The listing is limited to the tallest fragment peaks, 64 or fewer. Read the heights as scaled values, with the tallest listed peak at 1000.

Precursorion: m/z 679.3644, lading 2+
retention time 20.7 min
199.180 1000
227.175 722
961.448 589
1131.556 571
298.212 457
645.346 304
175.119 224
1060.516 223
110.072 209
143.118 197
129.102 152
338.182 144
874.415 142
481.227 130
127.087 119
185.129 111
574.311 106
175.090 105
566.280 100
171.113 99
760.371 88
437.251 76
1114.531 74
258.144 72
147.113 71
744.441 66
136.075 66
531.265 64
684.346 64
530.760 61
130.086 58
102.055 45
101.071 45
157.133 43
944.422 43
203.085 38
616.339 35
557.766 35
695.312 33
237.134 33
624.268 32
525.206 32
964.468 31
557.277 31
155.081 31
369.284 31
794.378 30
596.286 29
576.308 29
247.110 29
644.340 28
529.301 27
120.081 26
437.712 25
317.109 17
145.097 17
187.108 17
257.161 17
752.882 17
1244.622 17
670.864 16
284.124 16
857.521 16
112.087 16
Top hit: IIAVSNDAHVYR
ID confidence: 0.99
Theoretical neutral mass: 1356.7150 Da | Error: -0.6 ppm | Matched intensity: 82% | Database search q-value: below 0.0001 | Order taken from the database: none
What each peak is:
- y1, 175.12
- y2, 338.18
- y3, 437.25
- y4, 574.31
- y5, 645.35
- y6, 760.37
- y7, 874.42
- y7^2, 437.71
- y8, 961.45
- y8^2, 481.23
- y9, 1060.52
- y9^2, 530.76
- y10, 1131.56
- y10^2, 566.28
- b2, 227.18
- b3, 298.21
- y4-NH3, 557.28
- y8-NH3, 944.42
- y10-NH3, 1114.53
- y10-NH3^2, 557.77
- a2, 199.18
- internal-AV-CO, 143.12
- internal-IA-CO, 157.13
- internal-AV, 171.11
- internal-IA, 185.13
- internal-VS, 187.11
- internal-HV, 237.13
- internal-AVS, 258.14
- internal-SND, 317.11
- H immonium, 110.07
- R-NH3 immonium, 112.09
- Y immonium, 136.08
- y9^2 iso1, 531.27

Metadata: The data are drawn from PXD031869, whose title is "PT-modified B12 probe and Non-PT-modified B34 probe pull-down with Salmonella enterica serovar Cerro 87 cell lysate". The specimen is from Salmonella enterica subsp. enterica serovar Cerro. Streptavidin bead pull-down with biotinylated DNA probes, SDS-PAGE, in-gel trypsin digestion, Strata X desalting, nano-LC C18 (44 min gradient), Q Exactive HCD MS/MS, Mascot search. Sample conditions: strain: Cerro 87; material: cell lysate pull-down; medium: LB; treatment: PT-modified DNA probe B12 pull-down. Digestion: trypsin. Data were collected on Q Exactive.